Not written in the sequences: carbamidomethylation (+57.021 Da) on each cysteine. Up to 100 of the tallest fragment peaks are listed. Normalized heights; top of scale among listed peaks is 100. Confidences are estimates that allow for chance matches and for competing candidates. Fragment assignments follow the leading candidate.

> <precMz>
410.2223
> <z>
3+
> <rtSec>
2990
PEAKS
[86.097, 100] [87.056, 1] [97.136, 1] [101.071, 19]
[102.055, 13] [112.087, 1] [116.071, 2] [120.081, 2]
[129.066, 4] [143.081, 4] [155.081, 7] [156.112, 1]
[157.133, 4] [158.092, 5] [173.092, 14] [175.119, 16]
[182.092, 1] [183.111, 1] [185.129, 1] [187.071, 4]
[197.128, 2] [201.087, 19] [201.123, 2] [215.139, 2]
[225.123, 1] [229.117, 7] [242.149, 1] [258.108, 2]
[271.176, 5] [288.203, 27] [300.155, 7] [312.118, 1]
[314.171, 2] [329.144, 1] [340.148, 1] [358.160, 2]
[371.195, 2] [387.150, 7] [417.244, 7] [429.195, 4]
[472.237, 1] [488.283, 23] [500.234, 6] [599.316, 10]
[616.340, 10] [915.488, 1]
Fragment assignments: 175.119 = y1 +R, 288.203 = y2 +I, 417.244 = y3 +E, 488.283 = y4 +A, 616.340 = y5 +Q, 915.488 = y8 +DAL, 201.087 = b2 +AE, 314.171 = b3 +L, 429.195 = b4 +D, 500.234 = b5 +A, 158.092 = y1-NH3, 271.176 = y2-NH3, 599.316 = y5-NH3, 173.092 = a2, 472.237 = a5, 157.133 = int AL-CO, 185.129 = int AL, 187.071 = int DA, 201.123 = int LD-CO, 229.117 = int LD, 242.149 = int LQ, 300.155 = int LDA, 329.144 = int QAE, 340.148 = int ELD-H2O, 358.160 = int ELD, 86.097 = imm(L/I), 101.071 = imm(Q), 102.055 = imm(E), 112.087 = imm(R-NH3)
What it could be:
#1 AELDALQAEIR (prob. 99%)
Elemental formula: C52H89N15O19; Precursor mass error: -0.7 ppm; Explained intensity: 88%; Backbone bonds with an ion: 9 of 10; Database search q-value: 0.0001; From protein: Serine--tRNA ligase (serS, P0A8L3); Protein positions: 87-97; Organism: Escherichia coli

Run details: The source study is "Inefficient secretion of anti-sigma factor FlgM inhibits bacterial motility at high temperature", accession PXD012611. Sample species: Escherichia coli. The sample: run type: fraction series; material: cells; pool: peptides of all growth temperatures (37°C and 42°C); extract: high pH reversed-phase peptide fraction. Enzymatic digestion was performed using trypsin. Note that the instrument was Q Exactive.